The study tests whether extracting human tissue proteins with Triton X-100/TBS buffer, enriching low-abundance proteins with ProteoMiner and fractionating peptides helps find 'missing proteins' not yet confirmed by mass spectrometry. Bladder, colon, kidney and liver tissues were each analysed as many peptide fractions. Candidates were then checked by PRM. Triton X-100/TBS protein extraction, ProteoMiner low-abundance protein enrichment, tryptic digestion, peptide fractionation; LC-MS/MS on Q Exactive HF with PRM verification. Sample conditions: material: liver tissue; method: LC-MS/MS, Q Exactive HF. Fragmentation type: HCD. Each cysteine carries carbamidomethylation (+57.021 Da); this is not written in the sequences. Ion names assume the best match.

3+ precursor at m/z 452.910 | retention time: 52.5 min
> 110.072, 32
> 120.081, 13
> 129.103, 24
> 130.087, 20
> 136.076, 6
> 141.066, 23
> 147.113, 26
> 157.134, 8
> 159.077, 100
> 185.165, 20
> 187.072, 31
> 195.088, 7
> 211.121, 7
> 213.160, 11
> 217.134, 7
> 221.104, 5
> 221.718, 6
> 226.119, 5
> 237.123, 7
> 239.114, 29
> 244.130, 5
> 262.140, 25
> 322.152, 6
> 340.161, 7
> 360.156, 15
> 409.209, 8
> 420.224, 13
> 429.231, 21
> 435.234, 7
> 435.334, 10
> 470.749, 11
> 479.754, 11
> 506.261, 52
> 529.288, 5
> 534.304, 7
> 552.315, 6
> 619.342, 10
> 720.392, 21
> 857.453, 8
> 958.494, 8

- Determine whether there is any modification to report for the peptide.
  No reportable modification.

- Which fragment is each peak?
  147.113 (y1 +K), 262.140 (y2 +D), 409.209 (y3 +F), 506.261 (y4 +P), 619.342 (y5 +L), 720.392 (y6 +T), 857.453 (y7 +H), 429.231 (y7^2+), 958.494 (y8 +T), 479.754 (y8^2+), 529.288 (y9^2+ +V), 187.072 (b2 +DA), 129.103 (y1-18), 130.087 (y1-17), 244.130 (y2-18), 420.224 (y7-18^2+), 470.749 (y8-18^2+), 159.077 (a2), 185.165 (int. LV-28), 211.121 (int. TH-28), 213.160 (int. LV), 221.104 (int. TH-18), 239.114 (int. TH), 322.152 (int. THT-18), 340.161 (int. THT), 360.156 (int. PFD), 110.072 (imm(H)), 120.081 (imm(F))

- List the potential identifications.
  DALVTHTLPFDK
Probability correct: 99%
Alternative assignments: none

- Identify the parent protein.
  All-trans-retinol dehydrogenase [NAD(+)] ADH4 (ADH4, P08319), residues 349 to 360.

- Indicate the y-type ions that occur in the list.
  y1, y2, y3, y4, y5, y6, y7, y8 and y9.

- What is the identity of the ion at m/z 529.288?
  The ion observed at m/z 529.288 is y9^2+. It represents the last 9 residues (VTHTLPFDK), charge 2+.

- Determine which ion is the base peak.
  m/z 159.077 is a2: the first 2 residues (DA), charge 1+, minus CO.